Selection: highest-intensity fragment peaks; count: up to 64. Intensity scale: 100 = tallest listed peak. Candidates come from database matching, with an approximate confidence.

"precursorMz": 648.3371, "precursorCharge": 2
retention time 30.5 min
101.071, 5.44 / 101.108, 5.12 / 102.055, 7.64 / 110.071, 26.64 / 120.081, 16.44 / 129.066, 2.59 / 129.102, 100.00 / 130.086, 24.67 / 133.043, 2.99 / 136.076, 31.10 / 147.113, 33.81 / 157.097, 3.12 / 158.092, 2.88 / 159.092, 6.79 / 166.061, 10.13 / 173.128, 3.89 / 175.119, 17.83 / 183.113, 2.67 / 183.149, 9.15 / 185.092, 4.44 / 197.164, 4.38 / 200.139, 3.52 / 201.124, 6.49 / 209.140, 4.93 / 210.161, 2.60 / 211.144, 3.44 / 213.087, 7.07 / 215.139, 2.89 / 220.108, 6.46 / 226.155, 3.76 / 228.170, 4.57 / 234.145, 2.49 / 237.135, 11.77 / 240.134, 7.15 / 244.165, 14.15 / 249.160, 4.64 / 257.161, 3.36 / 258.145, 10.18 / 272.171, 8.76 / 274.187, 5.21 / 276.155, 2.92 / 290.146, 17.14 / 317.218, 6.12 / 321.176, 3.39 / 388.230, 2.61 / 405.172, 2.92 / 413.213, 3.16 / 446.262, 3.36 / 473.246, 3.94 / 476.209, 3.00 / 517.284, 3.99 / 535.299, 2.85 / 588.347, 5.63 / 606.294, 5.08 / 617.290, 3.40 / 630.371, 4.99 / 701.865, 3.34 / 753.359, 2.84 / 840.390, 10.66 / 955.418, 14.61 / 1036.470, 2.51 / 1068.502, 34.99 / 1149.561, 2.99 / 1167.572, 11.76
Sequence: KVLDSFC[Carbamidomethyl]EGLK (0.99)
Modifications: carbamidomethylation on C7 | Elemental formula: C57H94N14O18S | Theoretical neutral mass: 1294.6591 Da | Bond coverage: 10 of 10 | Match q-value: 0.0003 | Protein: Hemoglobin fetal subunit beta (P02081) | Taxon: Bos taurus | Residues the ladder does not order: none
Assigned peaks: a1 (101.108), E immonium (102.055), F immonium (120.081), y1-H2O (129.102), y1-NH3 (130.086), C(cam) immonium (133.043), y1 (147.113), b2-H2O (210.161), b2-NH3 (211.144), b2 (228.170), y3 (317.218), y4 (446.262), y5 (606.294), y6 (753.359), y7 (840.390), y8 (955.418), b9 (1036.470), y9 (1068.502), b10 (1149.561), y10 (1167.572)

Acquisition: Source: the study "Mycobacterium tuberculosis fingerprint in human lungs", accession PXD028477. Species listed for the study: Homo sapiens and Mycobacterium tuberculosis H37Rv. Sample conditions: material: exhaled breath condensate; extract: total protein, trypsin digest. Protease: trypsin. These spectra were measured on Q Exactive HF-X.